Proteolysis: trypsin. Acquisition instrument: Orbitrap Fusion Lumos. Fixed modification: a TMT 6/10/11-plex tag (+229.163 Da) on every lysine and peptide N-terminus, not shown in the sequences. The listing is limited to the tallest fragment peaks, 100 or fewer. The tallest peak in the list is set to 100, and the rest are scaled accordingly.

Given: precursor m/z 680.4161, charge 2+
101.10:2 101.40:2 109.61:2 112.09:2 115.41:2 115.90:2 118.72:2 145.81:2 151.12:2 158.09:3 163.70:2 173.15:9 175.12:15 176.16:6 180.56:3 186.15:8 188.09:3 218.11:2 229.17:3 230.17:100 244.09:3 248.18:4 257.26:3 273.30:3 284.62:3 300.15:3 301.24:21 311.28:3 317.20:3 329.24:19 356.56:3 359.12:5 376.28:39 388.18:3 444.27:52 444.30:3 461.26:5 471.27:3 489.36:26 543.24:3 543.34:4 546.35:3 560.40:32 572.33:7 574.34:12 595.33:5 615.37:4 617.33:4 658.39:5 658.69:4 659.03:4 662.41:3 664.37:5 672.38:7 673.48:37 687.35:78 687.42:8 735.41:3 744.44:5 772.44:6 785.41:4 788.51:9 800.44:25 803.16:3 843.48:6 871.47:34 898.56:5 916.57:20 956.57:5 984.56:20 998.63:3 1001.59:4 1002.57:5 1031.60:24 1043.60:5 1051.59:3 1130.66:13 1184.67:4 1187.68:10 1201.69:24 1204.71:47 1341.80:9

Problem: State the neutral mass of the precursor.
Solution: Computed: 1358.818 Da. Method: (m/z − 1.00728) × 2.

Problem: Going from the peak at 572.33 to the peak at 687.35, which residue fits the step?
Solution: Gap 115.02: aspartate (D), residue mass 115.03.

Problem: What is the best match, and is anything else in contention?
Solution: VDQDIALK, 0.99

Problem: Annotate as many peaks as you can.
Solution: 376.28 (y1), 489.36 (y2), 560.40 (y3), 673.48 (y4), 788.51 (y5), 916.57 (y6), 1031.60 (y7), 329.24 (b1), 444.27 (b2), 572.33 (b3), 687.35 (b4), 800.44 (b5), 871.47 (b6), 984.56 (b7), 898.56 (y6-H2O), 301.24 (a1), 772.44 (a5), 843.48 (a6), 956.57 (a7), 244.09 (DQ internal), 300.15 (DIA internal), 359.12 (DQD internal), 230.17 (tag ion)

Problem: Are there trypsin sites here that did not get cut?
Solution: No, none.